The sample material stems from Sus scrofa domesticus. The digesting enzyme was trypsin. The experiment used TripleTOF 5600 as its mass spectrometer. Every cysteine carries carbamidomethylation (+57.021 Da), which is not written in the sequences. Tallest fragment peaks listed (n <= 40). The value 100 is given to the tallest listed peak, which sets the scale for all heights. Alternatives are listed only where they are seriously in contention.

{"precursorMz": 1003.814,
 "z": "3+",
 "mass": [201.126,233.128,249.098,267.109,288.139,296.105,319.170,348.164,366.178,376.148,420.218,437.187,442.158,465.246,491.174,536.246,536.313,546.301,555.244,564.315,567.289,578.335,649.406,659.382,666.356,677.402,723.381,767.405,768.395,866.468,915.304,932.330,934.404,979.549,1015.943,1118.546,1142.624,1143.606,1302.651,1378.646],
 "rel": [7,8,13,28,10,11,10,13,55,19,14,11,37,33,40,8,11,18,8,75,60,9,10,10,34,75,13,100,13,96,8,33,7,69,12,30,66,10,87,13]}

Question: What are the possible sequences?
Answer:
1. EHVVVLPDNDPYDDVCYLVTVFTGSR | very high, 99%

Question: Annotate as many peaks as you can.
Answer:
mz,ion
201.13,internal-VT
233.13,b4^2+
249.10,b2-H2O
267.11,b2
319.17,y3
348.16,b3-H2O
366.18,b3
376.15,internal-DPY
420.22,y4
437.19,internal-CYL
442.16,internal-PDND
465.25,b4
491.17,internal-DPYD
546.30,b5-H2O
564.32,b5
567.29,y5
649.41,a6
659.38,b6-H2O
666.36,y6
677.40,b6
767.41,y7
866.47,y8
934.40,b16^2+
979.55,y9
1015.94,b17^2+
1118.55,b10
1142.62,y10
1302.65,y11
1378.65,b12